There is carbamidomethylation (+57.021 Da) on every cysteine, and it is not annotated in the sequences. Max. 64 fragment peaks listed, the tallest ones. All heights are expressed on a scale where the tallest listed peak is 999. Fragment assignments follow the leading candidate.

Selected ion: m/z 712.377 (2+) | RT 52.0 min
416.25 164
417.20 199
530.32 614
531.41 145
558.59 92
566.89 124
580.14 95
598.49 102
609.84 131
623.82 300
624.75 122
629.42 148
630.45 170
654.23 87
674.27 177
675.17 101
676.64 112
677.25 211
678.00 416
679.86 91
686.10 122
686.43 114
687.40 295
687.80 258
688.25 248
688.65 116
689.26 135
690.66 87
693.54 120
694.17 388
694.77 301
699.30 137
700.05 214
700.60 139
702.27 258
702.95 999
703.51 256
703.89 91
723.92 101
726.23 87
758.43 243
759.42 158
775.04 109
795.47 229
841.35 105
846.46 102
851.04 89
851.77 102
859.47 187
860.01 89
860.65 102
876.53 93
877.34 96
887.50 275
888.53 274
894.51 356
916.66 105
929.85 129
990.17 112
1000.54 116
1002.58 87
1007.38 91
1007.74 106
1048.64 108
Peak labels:
b4	417.20
b5	530.32
b5+i	531.41
b6	629.42
p-H2O²⁺	702.95
y7	795.47
y8-H2O	876.53
y8	894.51
b10	1048.64
Leading candidate: DSTLIVTNGFTQK
Certainty: 99%
PTMs: none; Elemental formula: C62H102N16O22; Bond coverage: 4 of 12; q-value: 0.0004; Observed mass: 1422.739 Da; Order not shown by the fragments: D1-L4, T7-F10, T11-K13

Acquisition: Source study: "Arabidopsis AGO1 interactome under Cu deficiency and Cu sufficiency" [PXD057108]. This sample is of Arabidopsis thaliana origin. Conditions of this sample: strain: Col-0; material: seedlings; time: 12 days growth; extract: Strep-Tactin affinity purification of TST-AGO1 complexes. Protease for the digest: trypsin. Instrument used: Orbitrap Fusion. Fragmentation used: CID. The fragment scans are low resolution (about ±0.5 m/z).